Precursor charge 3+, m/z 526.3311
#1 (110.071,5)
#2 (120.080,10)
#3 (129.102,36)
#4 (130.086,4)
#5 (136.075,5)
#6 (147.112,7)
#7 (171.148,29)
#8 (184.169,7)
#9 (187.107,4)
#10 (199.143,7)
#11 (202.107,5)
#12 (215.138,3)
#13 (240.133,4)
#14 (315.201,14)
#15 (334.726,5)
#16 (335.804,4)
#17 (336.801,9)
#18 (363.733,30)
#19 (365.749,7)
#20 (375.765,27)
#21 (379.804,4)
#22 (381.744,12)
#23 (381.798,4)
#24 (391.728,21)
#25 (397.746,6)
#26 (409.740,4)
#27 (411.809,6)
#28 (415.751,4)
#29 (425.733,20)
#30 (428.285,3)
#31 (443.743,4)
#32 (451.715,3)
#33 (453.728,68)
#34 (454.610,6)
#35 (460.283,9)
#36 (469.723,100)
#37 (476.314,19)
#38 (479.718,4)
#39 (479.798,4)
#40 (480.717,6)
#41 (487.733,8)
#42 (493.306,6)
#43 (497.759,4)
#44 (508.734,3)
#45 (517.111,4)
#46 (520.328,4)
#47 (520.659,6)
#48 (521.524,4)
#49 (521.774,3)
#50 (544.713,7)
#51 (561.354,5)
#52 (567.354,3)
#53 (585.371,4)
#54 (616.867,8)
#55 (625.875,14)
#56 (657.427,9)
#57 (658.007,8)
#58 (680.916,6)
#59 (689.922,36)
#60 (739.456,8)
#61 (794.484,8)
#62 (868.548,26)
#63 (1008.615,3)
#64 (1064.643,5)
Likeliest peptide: VVKEITIHTKLPAK
Conf.: firm
Alternatives: -
Elemental formula: C73H129N19O19
Theoretical neutral mass: 1575.9712 Da
Error: +0.2 ppm
Explained intensity: 32%
Backbone bonds with an ion: 10 of 13
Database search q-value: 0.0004
Measured neutral mass: 1575.971 Da
Fragment ions: 110.071 (imm H) | 129.102 (y1-H2O) | 130.086 (y1-NH3) | 147.112 (y1) | 171.148 (a2) | 199.143 (b2) | 315.201 (y3) | 397.746 (y7++) | 428.285 (y4) | 460.283 (y12+++) | 493.306 (y13+++) | 520.328 (prec-H2O+++) | 520.659 (prec-H2O+++ isotope) | 561.354 (y10++) | 616.867 (y11-H2O++) | 625.875 (y11++) | 657.427 (y6) | 680.916 (y12-H2O++) | 689.922 (y12++) | 739.456 (y13++) | 794.484 (y7) | 1008.615 (y9)

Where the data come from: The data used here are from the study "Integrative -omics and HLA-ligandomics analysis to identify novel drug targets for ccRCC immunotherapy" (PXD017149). The sample was sourced from Homo sapiens. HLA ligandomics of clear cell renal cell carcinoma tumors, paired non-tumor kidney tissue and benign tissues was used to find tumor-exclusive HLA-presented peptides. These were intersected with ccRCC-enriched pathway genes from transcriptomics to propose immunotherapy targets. The sample: material: tumor tissue; clinical group: clear cell renal cell carcinoma; extract: HLA class II peptides (Tü39 and L243 immunoprecipitation). Protease treatment was omitted before the peptides were measured. Instrument used: LTQ Orbitrap. Fragmentation used: HCD.